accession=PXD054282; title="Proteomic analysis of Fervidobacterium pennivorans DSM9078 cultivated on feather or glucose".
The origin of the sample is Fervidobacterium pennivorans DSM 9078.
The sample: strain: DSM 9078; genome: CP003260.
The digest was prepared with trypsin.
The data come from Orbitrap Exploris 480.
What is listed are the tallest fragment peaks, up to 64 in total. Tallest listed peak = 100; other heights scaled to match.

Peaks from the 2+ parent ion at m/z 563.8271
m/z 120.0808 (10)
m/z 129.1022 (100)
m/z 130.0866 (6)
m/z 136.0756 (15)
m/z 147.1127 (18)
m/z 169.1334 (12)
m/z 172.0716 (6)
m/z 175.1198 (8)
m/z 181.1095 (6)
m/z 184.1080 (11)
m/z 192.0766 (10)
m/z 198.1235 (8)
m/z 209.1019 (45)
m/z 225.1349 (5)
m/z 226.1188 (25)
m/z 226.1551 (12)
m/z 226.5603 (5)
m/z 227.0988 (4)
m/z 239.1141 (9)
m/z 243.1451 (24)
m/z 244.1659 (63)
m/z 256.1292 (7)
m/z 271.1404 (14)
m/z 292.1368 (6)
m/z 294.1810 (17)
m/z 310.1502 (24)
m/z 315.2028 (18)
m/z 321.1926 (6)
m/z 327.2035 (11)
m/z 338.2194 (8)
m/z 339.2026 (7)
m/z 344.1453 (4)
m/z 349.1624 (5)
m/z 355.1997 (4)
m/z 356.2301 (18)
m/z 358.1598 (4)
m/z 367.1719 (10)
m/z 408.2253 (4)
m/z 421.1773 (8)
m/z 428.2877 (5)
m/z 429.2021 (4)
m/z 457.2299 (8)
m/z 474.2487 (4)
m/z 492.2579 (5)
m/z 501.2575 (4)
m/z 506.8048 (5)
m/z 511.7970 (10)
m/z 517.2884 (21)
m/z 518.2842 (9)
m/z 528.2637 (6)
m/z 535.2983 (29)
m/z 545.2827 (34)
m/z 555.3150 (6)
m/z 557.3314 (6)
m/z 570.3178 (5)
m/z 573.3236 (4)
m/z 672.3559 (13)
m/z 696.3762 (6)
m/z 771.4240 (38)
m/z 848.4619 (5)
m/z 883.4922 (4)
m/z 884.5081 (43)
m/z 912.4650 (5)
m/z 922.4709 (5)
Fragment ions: 129.10 [y1-18]; 130.09 [y1-17]; 147.11 [y1]; 225.13 [b2-18]; 226.12 [b2-17]; 226.16 [y2-18]; 243.15 [b2]; 244.17 [y2]; 315.20 [y3]; 338.22 [b3-18]; 339.20 [b3-17]; 344.15 [VDE internal]; 356.23 [b3]; 358.16 [DEI internal]; 428.29 [y4]; 457.23 [LVDE internal]; 506.80 [y9^2]; 555.32 [precursor-17^2]; 557.33 [y5]; 672.36 [y6]; 771.42 [y7]; 883.49 [b8]; 884.51 [y8]
ID: NKLVDEIAPK
Confidence: almost certain, 99%
Theoretical neutral mass: 1125.6394 Da; Precursor error: +0.2 ppm; Explained intensity: 51%; Bonds covered: 9 of 9; Protein: Large ribosomal subunit protein bL17 (rplQ, H9UD68); Location: 87-96; Organism: Fervidobacterium pennivorans; Precursor neutral mass: 1125.640 Da; Residues the ladder does not order: none